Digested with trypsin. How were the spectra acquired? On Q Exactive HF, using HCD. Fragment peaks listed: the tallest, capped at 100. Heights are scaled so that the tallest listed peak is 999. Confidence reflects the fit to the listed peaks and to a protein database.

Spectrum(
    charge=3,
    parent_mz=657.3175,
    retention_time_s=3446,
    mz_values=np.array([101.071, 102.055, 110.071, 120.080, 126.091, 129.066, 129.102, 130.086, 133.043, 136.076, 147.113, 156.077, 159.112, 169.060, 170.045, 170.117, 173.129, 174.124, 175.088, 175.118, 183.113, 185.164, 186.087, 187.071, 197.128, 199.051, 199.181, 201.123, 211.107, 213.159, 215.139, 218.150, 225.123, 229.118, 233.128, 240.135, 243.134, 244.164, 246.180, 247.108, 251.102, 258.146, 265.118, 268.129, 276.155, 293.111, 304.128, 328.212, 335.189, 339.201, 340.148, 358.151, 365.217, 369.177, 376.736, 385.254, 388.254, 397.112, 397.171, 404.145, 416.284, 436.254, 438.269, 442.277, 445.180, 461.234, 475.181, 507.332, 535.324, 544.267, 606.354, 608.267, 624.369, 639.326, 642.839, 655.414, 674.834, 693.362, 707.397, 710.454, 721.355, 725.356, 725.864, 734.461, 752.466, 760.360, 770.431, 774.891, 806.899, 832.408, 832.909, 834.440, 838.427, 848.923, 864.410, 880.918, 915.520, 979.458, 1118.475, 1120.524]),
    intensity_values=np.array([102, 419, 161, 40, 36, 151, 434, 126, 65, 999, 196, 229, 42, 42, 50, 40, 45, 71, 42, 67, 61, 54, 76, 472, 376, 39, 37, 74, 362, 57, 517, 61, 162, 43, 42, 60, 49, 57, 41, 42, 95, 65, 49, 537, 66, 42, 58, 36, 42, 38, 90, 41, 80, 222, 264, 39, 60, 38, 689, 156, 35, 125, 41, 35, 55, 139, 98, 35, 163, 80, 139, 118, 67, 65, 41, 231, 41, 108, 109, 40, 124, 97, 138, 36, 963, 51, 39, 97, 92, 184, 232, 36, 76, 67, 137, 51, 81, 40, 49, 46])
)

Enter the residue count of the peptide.
Length: 16 residues.

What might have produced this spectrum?
1. EIDYTRPTC[+57.0215]ILM[+15.9949]GQEK, probability 99%

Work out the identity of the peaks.
- imm(Y), 136.076
- a2, 215.139
- y1-H2O, 129.102
- a1, 102.055
- y14-CH4SO^2+ M+1, 832.909
- y1, 147.113
- y14-CH4SO^2+, 832.408
- b2-H2O, 225.123
- y4, 461.234
- y12^2+ M+1, 725.864
- y14^2+, 864.410
- y1-NH3, 130.086
- y6, 721.355
- y5, 608.267
- y12-CH4SO^2+, 693.362
- imm(Q), 101.071
- y13-CH4SO^2+, 774.891
- y12^2+, 725.356
- y13^2+, 806.899
- b3-H2O, 340.148
- y2, 276.155
- y2-H2O, 258.146
- imm(C(cam)), 133.043
- b6-H2O, 760.360
- b9-H2O, 1118.475
- b2, 243.134
- y11^2+, 674.834
- y11-CH4SO^2+, 642.839
- y7, 834.440

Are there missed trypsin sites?
There are none.

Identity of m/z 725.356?
The ion at m/z 725.356 is y12^2+, corresponding to the last 12 residues (TRPTCILMGQEK), charge 2+.

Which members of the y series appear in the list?
y1, y2, y4, y5, y6, y7, y11, y12, y13 and y14.